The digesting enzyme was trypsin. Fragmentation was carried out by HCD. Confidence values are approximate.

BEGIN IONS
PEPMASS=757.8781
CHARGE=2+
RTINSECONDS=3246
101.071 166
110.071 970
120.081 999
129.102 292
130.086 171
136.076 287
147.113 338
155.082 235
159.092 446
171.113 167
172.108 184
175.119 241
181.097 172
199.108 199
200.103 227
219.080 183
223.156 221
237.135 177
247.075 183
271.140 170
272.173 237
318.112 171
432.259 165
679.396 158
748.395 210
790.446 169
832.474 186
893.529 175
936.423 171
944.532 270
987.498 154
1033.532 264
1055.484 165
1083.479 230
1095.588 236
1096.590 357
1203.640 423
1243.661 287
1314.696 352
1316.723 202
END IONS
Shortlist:
- DMALDHGPVFWVK | 0.99
Theoretical neutral mass: 1513.7388 Da
Cleavages seen: 6 of 12
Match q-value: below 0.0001
Observed mass: 1513.742 Da
Marked peaks: 110.071 [imm(H)]; 120.081 [imm(F)]; 129.102 [y1-H2O]; 130.086 [y1-NH3]; 147.113 [y1]; 159.092 [imm(W)]; 219.080 [a2]; 247.075 [b2]; 318.112 [b3]; 432.259 [y3]; 832.474 [y7]; 936.423 [b9]; 1083.479 [b10]